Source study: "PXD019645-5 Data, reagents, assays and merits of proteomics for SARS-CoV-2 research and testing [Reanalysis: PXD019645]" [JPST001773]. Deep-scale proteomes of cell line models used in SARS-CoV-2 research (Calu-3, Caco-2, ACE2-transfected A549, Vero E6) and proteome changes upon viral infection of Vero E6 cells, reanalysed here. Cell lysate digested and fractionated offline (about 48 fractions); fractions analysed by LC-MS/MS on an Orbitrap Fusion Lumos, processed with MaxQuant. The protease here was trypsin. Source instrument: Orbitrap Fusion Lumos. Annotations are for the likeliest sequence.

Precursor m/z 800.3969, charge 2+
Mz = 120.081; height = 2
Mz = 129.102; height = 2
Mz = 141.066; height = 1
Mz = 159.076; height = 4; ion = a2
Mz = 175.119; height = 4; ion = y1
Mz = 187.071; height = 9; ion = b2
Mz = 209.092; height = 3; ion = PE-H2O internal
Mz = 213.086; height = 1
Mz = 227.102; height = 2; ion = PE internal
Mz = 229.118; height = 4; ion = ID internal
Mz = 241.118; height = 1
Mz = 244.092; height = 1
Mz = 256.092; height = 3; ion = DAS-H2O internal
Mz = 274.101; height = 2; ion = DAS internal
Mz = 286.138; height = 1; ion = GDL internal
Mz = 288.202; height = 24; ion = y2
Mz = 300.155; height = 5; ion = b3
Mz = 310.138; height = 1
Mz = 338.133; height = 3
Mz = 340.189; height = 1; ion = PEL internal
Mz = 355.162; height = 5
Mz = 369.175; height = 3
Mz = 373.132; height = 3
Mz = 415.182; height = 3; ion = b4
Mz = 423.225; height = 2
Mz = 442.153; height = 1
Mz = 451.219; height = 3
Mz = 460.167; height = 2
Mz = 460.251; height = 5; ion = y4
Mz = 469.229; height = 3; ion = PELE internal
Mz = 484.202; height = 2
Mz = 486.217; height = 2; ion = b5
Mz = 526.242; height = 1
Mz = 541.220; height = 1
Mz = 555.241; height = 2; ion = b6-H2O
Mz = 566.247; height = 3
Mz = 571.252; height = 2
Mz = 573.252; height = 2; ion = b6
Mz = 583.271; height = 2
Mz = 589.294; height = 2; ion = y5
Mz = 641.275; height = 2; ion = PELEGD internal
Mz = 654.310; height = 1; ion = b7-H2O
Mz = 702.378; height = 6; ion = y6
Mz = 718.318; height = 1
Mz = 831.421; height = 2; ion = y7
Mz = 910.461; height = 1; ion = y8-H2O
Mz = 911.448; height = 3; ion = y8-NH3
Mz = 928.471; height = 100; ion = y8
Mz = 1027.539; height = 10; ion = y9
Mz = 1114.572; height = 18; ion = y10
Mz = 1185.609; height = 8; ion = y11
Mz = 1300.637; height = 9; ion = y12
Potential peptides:
1. GEIDASVPELEGDLR	high
Mods: none
Intensity explained: 85%
Bonds covered: 12 of 14
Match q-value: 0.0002
Observed mass: 1598.779 Da